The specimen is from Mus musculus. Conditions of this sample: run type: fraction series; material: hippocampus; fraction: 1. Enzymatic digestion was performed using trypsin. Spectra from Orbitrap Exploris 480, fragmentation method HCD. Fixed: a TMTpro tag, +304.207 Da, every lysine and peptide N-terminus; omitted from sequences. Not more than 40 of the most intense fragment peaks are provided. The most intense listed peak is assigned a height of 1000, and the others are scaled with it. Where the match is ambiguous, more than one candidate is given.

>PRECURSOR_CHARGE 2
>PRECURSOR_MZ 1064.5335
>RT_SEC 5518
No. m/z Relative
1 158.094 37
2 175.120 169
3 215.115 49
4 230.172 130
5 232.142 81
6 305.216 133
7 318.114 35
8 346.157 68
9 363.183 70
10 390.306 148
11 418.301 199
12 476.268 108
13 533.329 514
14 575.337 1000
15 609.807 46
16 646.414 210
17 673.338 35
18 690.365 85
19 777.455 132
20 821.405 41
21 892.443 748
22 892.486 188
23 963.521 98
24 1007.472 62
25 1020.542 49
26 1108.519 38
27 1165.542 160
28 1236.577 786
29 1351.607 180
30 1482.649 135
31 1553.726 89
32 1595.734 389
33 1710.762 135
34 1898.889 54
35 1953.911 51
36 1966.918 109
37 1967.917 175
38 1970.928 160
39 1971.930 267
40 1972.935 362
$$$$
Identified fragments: y1-NH3 158.094; y1 175.120; y2-NH3 215.115; y2 232.142; intact tag 305.216; int(MDA) 318.114; y3-NH3 346.157; y3 363.183; a1 390.306; b1 418.301; y4 476.268; b2 533.329; y5 575.337; b3 646.414; y6-NH3 673.338; y6 690.365; b4 777.455; y7 821.405; y8 892.443; b5 892.486; b6 963.521; y9 1007.472; b7 1020.542; y10 1108.519; y11 1165.542; y12 1236.577; y13 1351.607; y14 1482.649; b12 1553.726; y15 1595.734; y16 1710.762
Top hit: LDLMDAGTDAMDVLMGR
Probability correct: 99%
Elemental formula: C82[13C]7H151N21[15N]2O30S3 | Calculated monoisotopic mass: 2127.0335 Da